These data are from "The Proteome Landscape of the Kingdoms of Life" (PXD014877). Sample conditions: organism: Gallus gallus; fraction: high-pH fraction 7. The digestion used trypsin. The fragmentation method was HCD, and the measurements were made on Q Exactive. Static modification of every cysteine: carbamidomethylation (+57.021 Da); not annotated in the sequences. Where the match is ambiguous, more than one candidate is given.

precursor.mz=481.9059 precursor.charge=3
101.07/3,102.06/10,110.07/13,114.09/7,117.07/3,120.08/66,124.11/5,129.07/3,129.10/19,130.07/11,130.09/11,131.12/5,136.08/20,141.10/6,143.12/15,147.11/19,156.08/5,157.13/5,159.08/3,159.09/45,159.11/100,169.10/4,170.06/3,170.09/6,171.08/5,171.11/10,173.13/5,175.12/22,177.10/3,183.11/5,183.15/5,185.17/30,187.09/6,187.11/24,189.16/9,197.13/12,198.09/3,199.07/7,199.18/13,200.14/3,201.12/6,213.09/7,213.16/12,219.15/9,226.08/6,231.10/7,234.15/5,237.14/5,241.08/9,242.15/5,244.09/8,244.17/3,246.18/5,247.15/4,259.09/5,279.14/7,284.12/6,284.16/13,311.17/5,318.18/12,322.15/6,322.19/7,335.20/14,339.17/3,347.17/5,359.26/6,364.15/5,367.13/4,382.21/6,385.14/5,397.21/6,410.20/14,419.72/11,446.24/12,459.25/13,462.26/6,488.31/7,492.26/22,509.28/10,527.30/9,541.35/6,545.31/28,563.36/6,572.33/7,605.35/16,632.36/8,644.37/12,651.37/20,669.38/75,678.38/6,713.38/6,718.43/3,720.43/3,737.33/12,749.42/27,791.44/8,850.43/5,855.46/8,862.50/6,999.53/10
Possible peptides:
  SVEEGSWPIHFR | 99%
PTMs: none
Elemental formula: C66H94N18O19
Intensity explained: 38%
Bonds covered: 8 of 11
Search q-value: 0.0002
From protein: Platelet endothelial cell adhesion molecule (PECAM1, A0A8V1AN16)
Residues: 517-528
Species: Gallus gallus
Observed mass: 1442.696 Da
Termini: one end was not made by the enzyme
Order not fixed by the main ion series: S1-V2, G5-S6
Assignments: Imm-E 102.06, Imm-H 110.07, Imm-F 120.08, Imm-W 159.09, a2 159.11, b2-H2O 169.10, y1 175.12, b2 187.11, y2 322.19, y5++ 335.20, y6-NH3++ 419.72, y3 459.25, y4 572.33, y5 669.38, y6 855.46, y8 999.53